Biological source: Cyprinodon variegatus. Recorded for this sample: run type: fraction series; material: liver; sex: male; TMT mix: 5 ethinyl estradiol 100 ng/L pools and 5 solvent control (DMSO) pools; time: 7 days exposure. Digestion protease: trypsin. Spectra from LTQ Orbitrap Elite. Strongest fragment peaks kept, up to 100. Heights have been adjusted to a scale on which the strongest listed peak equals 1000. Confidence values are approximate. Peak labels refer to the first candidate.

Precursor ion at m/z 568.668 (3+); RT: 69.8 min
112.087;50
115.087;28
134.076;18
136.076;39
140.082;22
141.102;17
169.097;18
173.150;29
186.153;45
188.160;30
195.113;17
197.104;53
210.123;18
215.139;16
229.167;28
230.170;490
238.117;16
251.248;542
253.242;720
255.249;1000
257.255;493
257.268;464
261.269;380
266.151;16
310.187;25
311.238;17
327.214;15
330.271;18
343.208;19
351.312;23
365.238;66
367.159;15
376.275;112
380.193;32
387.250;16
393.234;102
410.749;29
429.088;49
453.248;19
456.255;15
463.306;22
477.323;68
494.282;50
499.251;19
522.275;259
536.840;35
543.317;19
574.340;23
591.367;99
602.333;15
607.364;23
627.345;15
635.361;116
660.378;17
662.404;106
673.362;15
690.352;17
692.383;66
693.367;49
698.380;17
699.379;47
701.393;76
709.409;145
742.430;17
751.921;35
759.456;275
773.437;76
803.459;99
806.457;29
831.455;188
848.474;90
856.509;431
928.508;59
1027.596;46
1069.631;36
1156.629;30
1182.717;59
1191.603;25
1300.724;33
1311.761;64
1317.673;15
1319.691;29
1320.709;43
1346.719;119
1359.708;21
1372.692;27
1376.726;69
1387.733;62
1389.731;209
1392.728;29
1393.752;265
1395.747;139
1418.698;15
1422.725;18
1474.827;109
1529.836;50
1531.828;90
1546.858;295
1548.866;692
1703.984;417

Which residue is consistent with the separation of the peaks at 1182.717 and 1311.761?
The match is glutamate (E): gap 129.044, residue mass 129.043.

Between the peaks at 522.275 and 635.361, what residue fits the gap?
The gap is 113.086, which matches leucine or isoleucine (L/I), residue mass 113.084.

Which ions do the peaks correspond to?
intact tag 230.170; y6 856.509; p 1703.984; y5 759.456; b2 522.275; b5-NH3 831.455; b3 635.361; y1 376.275; y4 662.404; b1 393.234; y3 591.367; y2 477.323; b4 692.383; a1 365.238; y10 1311.761; y9 1182.717; b6-NH3 928.508; imm R-NH3 112.087; a2 494.282; imm Y 136.076; y8 1069.631; internal PPAN 380.193; a3 607.364; y3-NH3 574.340; y5-NH3 742.430; internal PPA 266.151; internal LGR 327.214; internal ELGR 456.255

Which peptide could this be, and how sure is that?
(+229.16)-YELGRPPANTK(+229.16)
Estimated probability: 0.99
Other candidates: none

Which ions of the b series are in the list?
b1, b2, b3 and b4.

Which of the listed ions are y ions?
y1, y2, y3, y4, y5, y6, y8, y9 and y10.

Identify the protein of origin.
40S ribosomal protein S8 (A0A3Q2EBP2), residues 57 to 67.